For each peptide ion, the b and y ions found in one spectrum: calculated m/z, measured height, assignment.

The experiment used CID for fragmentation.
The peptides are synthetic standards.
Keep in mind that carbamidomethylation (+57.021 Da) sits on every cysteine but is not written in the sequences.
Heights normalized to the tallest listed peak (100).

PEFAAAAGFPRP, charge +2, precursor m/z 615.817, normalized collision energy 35
227.103 20 b2
272.172 9 y2
322.679 2 y6 2+
358.198 3 y7 2+
369.224 55 y3
374.171 31 b3
393.716 6 y8 2+
429.235 4 y9 2+
445.208 20 b4
502.769 16 y10 2+
516.245 61 b5
558.285 81 b11 2+
567.291 44 y11 2+
573.314 94 y5
587.282 100 b6
644.352 64 y6
658.320 45 b7
715.341 83 b8
786.426 46 y8
857.463 40 y9
862.409 47 b9
959.462 2 b10
1004.531 46 y10
1115.563 8 b11
1133.574 6 y11

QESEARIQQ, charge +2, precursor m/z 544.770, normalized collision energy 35
258.108 100 b2
275.135 38 y2
345.140 10 b3
372.704 10 y6 2+
388.219 38 y3
407.706 17 b7 2+
416.220 41 y7 2+
471.736 28 b8 2+
474.183 14 b4
544.320 3 y4
615.357 97 y5
701.321 10 b6
744.400 17 y6
814.405 38 b7
831.432 66 y7
942.464 72 b8

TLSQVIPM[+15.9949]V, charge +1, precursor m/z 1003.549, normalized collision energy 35
362.174 100 y3
430.230 2 b4
475.258 16 y4
529.298 16 b5
574.327 3 y5
642.382 96 b6
702.385 2 y6
739.435 3 b7
789.417 5 y7
886.470 13 b8

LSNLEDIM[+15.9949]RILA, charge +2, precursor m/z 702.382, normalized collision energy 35
203.139 2 y2
315.166 3 b3
316.223 3 y3
424.239 1 y7 2+
428.250 3 b4
472.324 6 y4
544.774 30 b9 2+
545.302 19 y9 2+
557.293 8 b5
601.316 84 b10 2+
602.324 44 y10 2+
619.360 6 y5
645.840 11 y11 2+
657.858 100 b11 2+
672.320 25 b6
732.444 4 y6
785.404 6 b7
847.471 9 y7
932.439 4 b8
976.513 7 y8
1088.541 9 b9
1089.597 5 y9
1201.625 21 b10
1203.640 1 y10

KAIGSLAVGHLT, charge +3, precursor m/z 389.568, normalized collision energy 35
120.066 1 y1
185.608 1 y3 2+
233.150 1 y2
263.653 42 y5 2+
285.684 6 b6 2+
299.171 47 y6 2+
313.223 2 b3
321.203 47 b7 2+
355.713 3 y7 2+
370.737 41 b8 2+
427.230 100 y4
457.277 15 b5
467.777 2 b10 2+
524.319 5 b11 2+
526.298 76 y5
570.361 59 b6
597.336 23 y6
641.398 54 b7

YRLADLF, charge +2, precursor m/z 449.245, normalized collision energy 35
166.086 41 y1
279.170 8 y2
320.172 8 b2
366.706 14 b6 2+
394.197 3 y3
433.256 3 b3
504.293 9 b4
578.318 6 y5
619.320 14 b5
732.404 100 b6

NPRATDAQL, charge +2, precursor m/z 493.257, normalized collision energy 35
260.160 6 y2
331.198 5 y3
363.680 19 b7 2+
368.204 5 b3
427.709 100 b8 2+
436.235 6 y8 2+
439.241 5 b4
446.225 4 y4
540.289 17 b5
547.272 2 y5
618.309 3 y6
655.316 20 b6
726.353 22 b7
774.410 1 y7
854.411 18 b8

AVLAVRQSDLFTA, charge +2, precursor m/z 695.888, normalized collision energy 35
284.197 2 b3
338.171 11 y3
355.234 3 b4
451.255 6 y4
454.302 3 b5
470.764 2 b9 2+
518.775 2 y9 2+
527.306 13 b10 2+
554.293 3 y10 2+
566.282 76 y5
600.840 48 b11 2+
610.404 9 b6
651.364 100 b12 2+
653.314 9 y6
660.370 8 y12 2+
738.462 4 b7
781.373 2 y7
825.494 9 b8
937.474 5 y8
940.521 11 b9
1036.542 3 y9
1053.605 40 b10
1107.579 3 y10
1200.674 31 b11

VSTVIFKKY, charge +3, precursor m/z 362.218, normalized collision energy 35
187.108 4 b2
399.250 1 y6 2+
449.773 39 y7 2+
493.289 100 y8 2+
698.424 1 y5

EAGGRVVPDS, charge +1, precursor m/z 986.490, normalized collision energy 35
471.231 3 b5
570.299 2 b6
669.368 7 b7
786.410 2 y8
857.448 17 y9
881.448 100 b9

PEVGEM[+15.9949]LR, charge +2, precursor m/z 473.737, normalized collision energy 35
175.119 3 y1
227.103 57 b2
288.203 3 y2
326.171 20 b3
360.689 3 y6 2+
383.193 2 b4
425.210 1 y7 2+
435.238 7 y3
512.235 3 b5
564.281 6 y4
621.302 58 y5
659.271 2 b6
720.371 100 y6
772.355 3 b7
849.413 15 y7